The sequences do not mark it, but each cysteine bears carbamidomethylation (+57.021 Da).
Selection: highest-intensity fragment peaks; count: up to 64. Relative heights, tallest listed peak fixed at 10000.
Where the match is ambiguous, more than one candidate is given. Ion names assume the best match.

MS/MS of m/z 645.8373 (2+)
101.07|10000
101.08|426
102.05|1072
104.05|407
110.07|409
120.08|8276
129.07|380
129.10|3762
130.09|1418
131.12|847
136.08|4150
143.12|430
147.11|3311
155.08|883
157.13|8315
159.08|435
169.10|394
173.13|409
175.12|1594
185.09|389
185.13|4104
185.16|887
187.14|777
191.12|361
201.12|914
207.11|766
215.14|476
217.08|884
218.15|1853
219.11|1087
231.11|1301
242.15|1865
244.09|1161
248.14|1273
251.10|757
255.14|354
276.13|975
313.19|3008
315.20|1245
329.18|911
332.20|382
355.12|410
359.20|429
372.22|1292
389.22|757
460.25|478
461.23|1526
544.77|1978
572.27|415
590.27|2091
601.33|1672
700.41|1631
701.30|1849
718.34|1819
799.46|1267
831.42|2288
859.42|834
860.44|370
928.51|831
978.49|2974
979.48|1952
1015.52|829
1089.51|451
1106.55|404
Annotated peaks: y1 +K 147.11 | y2 +A 218.15 | y3 +P 315.20 | y4 +G 372.22 | y7 +SAA 601.33 | y9 +VV 799.46 | y10 +E 928.51 | b2 +AG 129.07 | b3 +F 276.13 | y1-H2O 129.10 | y1-NH3 130.09 | y2-NH3 201.12 | a2 101.07 | a3 248.14 | int VSAA 329.18 | E immonium 102.05 | F immonium 120.08
ID: AGFSEVVSAAGPAK 99%
Modifications: none
Elemental formula: C57H91N15O19
Calculated monoisotopic mass: 1289.6616 Da
Bond coverage: 9 of 13
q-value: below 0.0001
Measured neutral mass: 1289.660 Da
Order not shown by the fragments: A1-G2, S8-A10

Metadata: The peptides result from digestion with trypsin. Data acquired on Q Exactive.